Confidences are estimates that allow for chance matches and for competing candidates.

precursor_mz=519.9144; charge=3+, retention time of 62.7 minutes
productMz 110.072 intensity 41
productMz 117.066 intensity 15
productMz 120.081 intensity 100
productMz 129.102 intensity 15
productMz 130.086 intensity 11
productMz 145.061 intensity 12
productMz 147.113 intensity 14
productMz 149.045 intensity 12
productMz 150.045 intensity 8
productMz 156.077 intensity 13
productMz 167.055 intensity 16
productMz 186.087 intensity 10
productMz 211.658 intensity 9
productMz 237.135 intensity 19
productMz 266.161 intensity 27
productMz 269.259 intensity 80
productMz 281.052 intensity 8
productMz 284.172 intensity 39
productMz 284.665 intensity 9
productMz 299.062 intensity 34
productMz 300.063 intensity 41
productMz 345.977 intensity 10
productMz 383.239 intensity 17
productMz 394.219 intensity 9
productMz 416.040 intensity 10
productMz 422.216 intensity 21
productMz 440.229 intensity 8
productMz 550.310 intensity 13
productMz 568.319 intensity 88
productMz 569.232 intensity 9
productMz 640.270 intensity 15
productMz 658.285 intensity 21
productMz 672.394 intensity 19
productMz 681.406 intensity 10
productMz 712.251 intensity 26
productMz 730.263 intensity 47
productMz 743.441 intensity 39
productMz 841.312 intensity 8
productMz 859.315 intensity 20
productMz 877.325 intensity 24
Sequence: SGEGFIDFIGQVHK + an aluminium ion in place of three protons (+23.958 Da) (site open)
Estimated probability: 90%
Measured neutral mass: 1556.721 Da
What each peak is: y1 147.113, y2 284.172, y3 383.239, y5 568.319, y5²⁺ 284.665, y6 681.406, b2 145.061, b7 730.263, b8 877.325, y1-H2O 129.102, y1-NH3 130.086, y2-H2O 266.161, b7-H2O 712.251, b8-H2O 859.315, a2 117.066, int(GQ) 186.087, int(VH) 237.135, int(GQVH) 422.216, imm(H) 110.072, imm(F) 120.081

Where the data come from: Species listed for the study: Mus musculus and Rattus norvegicus. Recorded for this sample: genotype: T178B knockdown (shRNA); treatment: affinity purification with anti-PTPRS; method: Q Exactive HF-X, HCD top25. Digest: trypsin.